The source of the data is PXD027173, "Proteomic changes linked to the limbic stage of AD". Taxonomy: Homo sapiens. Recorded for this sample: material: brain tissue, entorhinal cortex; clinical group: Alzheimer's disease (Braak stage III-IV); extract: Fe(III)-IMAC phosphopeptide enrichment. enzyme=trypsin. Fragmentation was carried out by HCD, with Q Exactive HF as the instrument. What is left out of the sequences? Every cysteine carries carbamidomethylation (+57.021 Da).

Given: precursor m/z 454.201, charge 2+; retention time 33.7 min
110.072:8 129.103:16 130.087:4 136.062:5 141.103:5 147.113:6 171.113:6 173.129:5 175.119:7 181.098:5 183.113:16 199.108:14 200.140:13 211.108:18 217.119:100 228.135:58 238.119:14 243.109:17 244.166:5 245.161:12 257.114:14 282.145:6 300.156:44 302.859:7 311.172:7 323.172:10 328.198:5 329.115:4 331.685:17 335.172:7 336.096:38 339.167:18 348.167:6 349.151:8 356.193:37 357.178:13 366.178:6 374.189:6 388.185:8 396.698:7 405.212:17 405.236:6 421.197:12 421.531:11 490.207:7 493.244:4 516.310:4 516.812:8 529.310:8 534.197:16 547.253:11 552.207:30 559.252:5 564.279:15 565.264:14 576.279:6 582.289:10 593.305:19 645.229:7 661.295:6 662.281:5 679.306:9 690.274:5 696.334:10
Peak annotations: y2+ +PT (217.119) | y5+ +PGT(ph) (552.207) | b2+ +LN (228.135) | b3+ +Q (356.193) | y2-H2O+ (199.108) | y3-H3PO4+ (300.156) | y4-H3PO4+ (357.178) | y5-H2O+ (534.197) | y6-H3PO4+ (582.289) | y7-H3PO4+ (696.334) | b2-NH3+ (211.108) | b3-NH3+ (339.167) | b5-NH3+ (493.244) | b6-H3PO4+ (593.305) | a2+ (200.140) | a3+ (328.198) | p-H3PO4++ (405.212) | int NQ (243.109) | int PGT(ph) (336.096)
Proposed peptide: LNQPGT(ph)PT (prob. 99%)
PTMs: phosphorylation on T6
Backbone bonds with an ion: 3 of 7
Taxon: Homo sapiens
Termini: one end was not made by the enzyme
Order taken from the database: L1-N2, P4-T6, P7-T8